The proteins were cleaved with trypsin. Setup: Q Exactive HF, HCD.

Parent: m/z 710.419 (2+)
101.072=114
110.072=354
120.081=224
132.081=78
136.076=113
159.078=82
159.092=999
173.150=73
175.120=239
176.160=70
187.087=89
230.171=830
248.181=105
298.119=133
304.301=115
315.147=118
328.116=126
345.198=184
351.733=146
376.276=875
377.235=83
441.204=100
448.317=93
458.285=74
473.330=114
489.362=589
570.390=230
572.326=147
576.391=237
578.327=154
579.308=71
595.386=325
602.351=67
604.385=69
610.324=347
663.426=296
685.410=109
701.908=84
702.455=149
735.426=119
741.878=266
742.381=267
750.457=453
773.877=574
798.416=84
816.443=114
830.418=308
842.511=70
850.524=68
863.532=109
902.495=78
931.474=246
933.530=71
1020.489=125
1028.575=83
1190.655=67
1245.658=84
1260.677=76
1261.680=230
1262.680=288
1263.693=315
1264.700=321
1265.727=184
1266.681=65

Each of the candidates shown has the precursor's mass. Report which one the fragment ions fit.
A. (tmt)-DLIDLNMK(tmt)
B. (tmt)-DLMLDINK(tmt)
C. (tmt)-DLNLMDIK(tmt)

(C)
Number of matched b and y ions: 3 for A, 3 for B and 10 for C.

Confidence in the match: 0.99
Peak identities: 230.17 (tag ion), 345.20 (b1), 376.28 (y1), 458.29 (b2), 489.36 (y2), 572.33 (b3), 604.39 (y3), 685.41 (b4), 701.91 (precursor-NH3++), 735.43 (y4), 816.44 (b5), 931.47 (b6)